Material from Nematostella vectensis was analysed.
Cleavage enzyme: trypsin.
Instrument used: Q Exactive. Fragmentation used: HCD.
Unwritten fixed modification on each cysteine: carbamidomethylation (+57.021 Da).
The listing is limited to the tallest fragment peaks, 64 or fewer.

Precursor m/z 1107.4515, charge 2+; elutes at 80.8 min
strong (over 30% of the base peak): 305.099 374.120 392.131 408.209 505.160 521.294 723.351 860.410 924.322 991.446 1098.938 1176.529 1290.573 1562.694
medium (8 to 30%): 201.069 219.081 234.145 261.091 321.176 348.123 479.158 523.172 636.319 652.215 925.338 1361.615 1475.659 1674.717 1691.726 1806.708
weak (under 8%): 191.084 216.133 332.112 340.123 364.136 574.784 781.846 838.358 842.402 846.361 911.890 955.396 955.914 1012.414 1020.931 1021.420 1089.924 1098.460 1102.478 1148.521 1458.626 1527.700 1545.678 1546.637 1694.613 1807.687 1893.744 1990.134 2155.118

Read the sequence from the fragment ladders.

The precursor appears at m/z 1107.4515 with charge 2+; its neutral mass is 2212.888 Da.

Start at 19.018 (water plus a proton) and follow the y series from the C-terminus:
y2 234.145: +215.127 = tentatively K + S, order unknown
y3 321.176: +87.031 = S
y4 408.209: +87.033 = S
y5 521.294: +113.085 = L/I
y6 636.319: +115.025 = D
y7 723.351: +87.032 = S
y8 860.410: +137.059 = H
y9 991.446: +131.036 = M
y11 1176.529: +185.083 = tentatively A + N, or G + Q, order unknown
y12 1290.573: +114.044 = N
y13 1361.615: +71.042 = A
y14 1475.659: +114.044 = N
y15 1562.694: +87.035 = S
y16 1691.726: +129.032 = E
End of the y ladder to MH+: 522.17 = an unassigned stretch

b series, read from the N-terminus, starting from a proton (1.007):
b? 305.099: +304.092 = an unassigned stretch
b? 392.131: +87.032 = S
b? 523.172: +131.041 = M
b? 652.215: +129.043 = E
b? 924.322: +272.107 = an unassigned stretch

Result: <304.092>SMESNAN<185.083>MHSDLSS<215.127>, incomplete where a mass is shown. L = Leu or Ile.

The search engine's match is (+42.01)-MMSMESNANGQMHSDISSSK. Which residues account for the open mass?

(+42.01)-MM accounts for the 304.092 gap (calc. 304.092).
GQ accounts for the 185.083 gap (calc. 185.080).
SK accounts for the 215.127 gap (calc. 215.127).
Its calculated mass is 2212.886 Da, and the precursor gives 2212.888.

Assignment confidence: 0.99
Assignments: int. MS-CO (191.08); int. MS-H2O (201.07); y2-H2O+ (216.13); int. MS (219.08); y2+ (234.15); int. ME (261.09); b2+ (305.10); y3+ (321.18); int. HSD (340.12); int. SME (348.12); a3+ (364.14); b3-H2O+ (374.12); b3+ (392.13); y4+ (408.21); b4-H2O+ (505.16); y5+ (521.29); b4+ (523.17); y6+ (636.32); b5+ (652.22); y7+ (723.35); y15++ (781.85); y8-H2O+ (842.40); y16++ (846.36); y8+ (860.41); y17++ (911.89); b8+ (924.32); y18++ (955.40); y9+ (991.45); y19-NH3++ (1012.41); y19++ (1020.93); p-NH3++ (1098.94); y10-NH3+ (1102.48); y11+ (1176.53); y12+ (1290.57); y13+ (1361.62); y14-NH3+ (1458.63); y14+ (1475.66); y15-NH3+ (1545.68); y15+ (1562.69); y16-NH3+ (1674.72); y16+ (1691.73); b16+ (1806.71); b17+ (1893.74)